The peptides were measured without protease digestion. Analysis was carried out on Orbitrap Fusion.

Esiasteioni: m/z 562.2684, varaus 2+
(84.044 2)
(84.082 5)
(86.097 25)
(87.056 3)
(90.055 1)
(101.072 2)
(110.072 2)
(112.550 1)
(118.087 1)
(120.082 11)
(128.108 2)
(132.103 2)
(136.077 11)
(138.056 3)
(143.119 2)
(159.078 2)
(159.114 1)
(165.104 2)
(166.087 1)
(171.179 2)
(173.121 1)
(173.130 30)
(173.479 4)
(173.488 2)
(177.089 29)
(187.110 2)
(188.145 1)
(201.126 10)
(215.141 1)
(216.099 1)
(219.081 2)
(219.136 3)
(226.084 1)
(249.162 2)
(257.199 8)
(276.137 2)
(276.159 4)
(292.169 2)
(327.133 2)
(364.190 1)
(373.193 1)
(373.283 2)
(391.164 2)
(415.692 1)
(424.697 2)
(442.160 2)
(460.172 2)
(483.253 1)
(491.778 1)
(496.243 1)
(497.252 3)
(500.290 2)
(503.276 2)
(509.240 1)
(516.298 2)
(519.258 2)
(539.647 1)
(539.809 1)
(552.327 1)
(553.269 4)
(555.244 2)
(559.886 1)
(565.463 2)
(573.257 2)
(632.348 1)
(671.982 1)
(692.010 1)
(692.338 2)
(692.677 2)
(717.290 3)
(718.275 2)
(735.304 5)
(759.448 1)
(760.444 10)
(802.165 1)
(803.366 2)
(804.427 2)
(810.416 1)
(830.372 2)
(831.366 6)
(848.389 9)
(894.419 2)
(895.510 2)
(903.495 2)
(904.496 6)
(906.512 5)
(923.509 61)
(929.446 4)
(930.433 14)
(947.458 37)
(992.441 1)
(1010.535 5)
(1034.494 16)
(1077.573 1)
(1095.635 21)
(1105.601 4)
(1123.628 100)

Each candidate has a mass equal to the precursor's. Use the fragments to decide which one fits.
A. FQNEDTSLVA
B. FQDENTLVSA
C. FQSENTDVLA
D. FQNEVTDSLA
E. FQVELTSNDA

B, i.e. FQDENTLVSA.

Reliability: confident, 99%
Peak identities: [(84.044, "imm(E-H2O)"), (86.097, "imm(L/I)"), (87.056, "imm(N)"), (90.055, "y1"), (101.072, "imm(Q)"), (120.082, "imm(F)"), (159.078, "y2-H2O"), (177.089, "y2"), (276.137, "b2"), (276.159, "y3"), (391.164, "b3"), (460.172, "internal DENT"), (553.269, "precursor-H2O++"), (717.290, "b6-H2O"), (718.275, "b6-NH3"), (735.304, "b6"), (830.372, "b7-H2O"), (831.366, "b7-NH3"), (848.389, "b7"), (929.446, "b8-H2O"), (930.433, "b8-NH3"), (947.458, "b8"), (1034.494, "b9")]